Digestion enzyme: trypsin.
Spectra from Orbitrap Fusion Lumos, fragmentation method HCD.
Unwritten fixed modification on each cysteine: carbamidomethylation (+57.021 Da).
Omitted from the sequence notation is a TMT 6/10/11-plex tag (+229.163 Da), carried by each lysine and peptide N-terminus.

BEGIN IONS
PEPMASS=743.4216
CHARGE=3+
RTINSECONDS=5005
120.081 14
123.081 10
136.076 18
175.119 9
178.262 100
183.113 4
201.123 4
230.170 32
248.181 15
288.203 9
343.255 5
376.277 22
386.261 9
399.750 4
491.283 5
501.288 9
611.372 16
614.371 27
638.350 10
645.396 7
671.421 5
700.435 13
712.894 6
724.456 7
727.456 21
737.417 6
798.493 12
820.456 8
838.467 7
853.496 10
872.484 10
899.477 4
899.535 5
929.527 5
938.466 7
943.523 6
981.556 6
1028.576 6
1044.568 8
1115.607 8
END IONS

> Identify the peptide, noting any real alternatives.
- GVPQIEVTFEIDVNGILR	very strong, 99%

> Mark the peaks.
y1 at 175.119, y2 at 288.203, y6 at 671.421, y8 at 899.535, y9 at 1028.576, b2 at 386.261, b4 at 611.372, b5 at 724.456, b6 at 853.496, precursor-H2O+++ at 737.417, immonium F at 120.081, whole tag at 230.170
Probable co-eluting peptide: AAELIANSLATAGDGLIELR (3+, m/z 743.09): b3 at 501.288, b4 at 614.371, y6 at 700.435, b5 at 727.456, b6 at 798.493, y8 at 872.484, y9 at 943.523, y10 at 1044.568, y11 at 1115.607